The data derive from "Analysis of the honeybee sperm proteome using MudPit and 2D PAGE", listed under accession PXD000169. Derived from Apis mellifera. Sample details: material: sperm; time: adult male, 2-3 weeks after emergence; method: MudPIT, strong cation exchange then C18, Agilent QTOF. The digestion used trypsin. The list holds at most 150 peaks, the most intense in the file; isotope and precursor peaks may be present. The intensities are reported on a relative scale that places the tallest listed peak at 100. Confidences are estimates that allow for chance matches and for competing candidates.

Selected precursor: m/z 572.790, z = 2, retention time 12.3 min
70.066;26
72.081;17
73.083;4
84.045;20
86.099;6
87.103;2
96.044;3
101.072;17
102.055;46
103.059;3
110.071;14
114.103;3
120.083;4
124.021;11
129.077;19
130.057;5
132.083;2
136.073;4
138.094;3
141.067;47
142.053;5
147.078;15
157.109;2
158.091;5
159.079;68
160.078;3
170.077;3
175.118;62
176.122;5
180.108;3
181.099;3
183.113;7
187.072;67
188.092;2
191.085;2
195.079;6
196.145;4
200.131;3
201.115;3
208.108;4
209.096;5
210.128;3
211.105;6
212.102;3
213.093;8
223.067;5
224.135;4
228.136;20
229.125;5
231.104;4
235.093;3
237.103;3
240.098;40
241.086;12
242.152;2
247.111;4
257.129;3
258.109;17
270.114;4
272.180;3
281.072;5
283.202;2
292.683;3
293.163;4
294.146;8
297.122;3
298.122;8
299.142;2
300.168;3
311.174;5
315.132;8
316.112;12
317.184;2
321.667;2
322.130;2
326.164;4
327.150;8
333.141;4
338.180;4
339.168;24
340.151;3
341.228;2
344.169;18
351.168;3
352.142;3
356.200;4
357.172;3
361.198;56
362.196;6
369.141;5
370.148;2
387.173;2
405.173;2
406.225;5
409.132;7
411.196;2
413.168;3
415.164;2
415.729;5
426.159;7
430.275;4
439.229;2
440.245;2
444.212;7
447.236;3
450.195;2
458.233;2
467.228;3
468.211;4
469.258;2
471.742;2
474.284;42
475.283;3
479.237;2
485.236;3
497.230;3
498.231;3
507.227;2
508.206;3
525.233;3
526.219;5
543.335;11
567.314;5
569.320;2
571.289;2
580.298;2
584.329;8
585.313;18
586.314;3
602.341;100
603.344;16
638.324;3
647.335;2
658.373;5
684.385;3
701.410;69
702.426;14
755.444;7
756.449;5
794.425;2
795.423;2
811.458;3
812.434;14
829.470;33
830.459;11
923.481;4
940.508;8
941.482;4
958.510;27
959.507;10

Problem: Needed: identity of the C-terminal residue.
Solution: Residue: arginine (R).

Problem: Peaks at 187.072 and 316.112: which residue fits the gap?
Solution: The spacing comes out at 129.040. That corresponds to glutamate (E), residue mass 129.043.

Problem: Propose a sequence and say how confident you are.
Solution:
  GEEQVQIWR, 99%

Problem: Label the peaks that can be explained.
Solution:
72.081,imm(V)
73.083,imm(V) 13C
84.045,imm(E-H2O)
101.072,imm(Q)
102.055,imm(E)
103.059,imm(E) 13C
157.109,y1-H2O
158.091,y1-NH3
159.079,a2
175.118,y1
176.122,y1 13C
187.072,b2
228.136,int. QV
240.098,int. EQ-H2O
242.152,int. QI
258.109,int. EQ
272.180,int. IW-CO
293.163,y4-NH3++
300.168,int. IW
316.112,b3
339.168,int. EQV-H2O
344.169,y2-NH3
357.172,int. EQV
361.198,y2
362.196,y2 13C
426.159,b4-H2O
474.284,y3
475.283,y3 13C
485.236,int. EQVQ
525.233,b5-H2O
526.219,b5-NH3
584.329,y4-H2O
585.313,y4-NH3
586.314,y4-NH3 13C
602.341,y4
603.344,y4 13C
684.385,y5-NH3
701.410,y5
812.434,y6-NH3
829.470,y6
830.459,y6 13C
940.508,y7-H2O
941.482,y7-NH3
958.510,y7
959.507,y7 13C

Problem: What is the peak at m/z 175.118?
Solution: Peak at m/z 175.118, assigned y1: the last residue (R), charge 1+.

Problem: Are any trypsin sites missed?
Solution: No site was missed.

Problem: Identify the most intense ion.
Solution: The ion observed at m/z 602.341 is y4. It represents the last 4 residues (QIWR), charge 1+.

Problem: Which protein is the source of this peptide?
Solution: Phosphoglycerate mutase (PGAM2, A0A7M7RBA5), residues 108 to 116.